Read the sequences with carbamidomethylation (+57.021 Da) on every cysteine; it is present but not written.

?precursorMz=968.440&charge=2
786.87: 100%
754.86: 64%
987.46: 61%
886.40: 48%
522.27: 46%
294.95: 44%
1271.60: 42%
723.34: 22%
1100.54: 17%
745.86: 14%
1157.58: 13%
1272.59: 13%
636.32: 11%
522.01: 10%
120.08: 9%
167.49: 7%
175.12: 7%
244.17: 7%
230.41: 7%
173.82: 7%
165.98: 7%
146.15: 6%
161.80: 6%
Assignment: FTDPGM[Oxidation]GNLTYSNPSYR
Confidence: 99%
Explained intensity: 75%
Backbone bonds with an ion: 9 of 16
Protein match: Low-density lipoprotein receptor-related protein 4 (LRP4, O75096)
Location: 1754-1770
Species: Homo sapiens
Order taken from the database: F1-D3, P4-M6, G7-N8, P14-Y16
What each peak is: 120.08 [immonium F] | 175.12 [y1] | 522.27 [y4] | 636.32 [y5] | 723.34 [y6] | 754.86 [y14-CH4SO²⁺] | 786.87 [y14²⁺] | 886.40 [y7] | 987.46 [y8] | 1100.54 [y9] | 1271.60 [y11]

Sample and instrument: Organism of origin: Homo sapiens. Enzymatic digestion was performed using trypsin. The fragments were produced by HCD.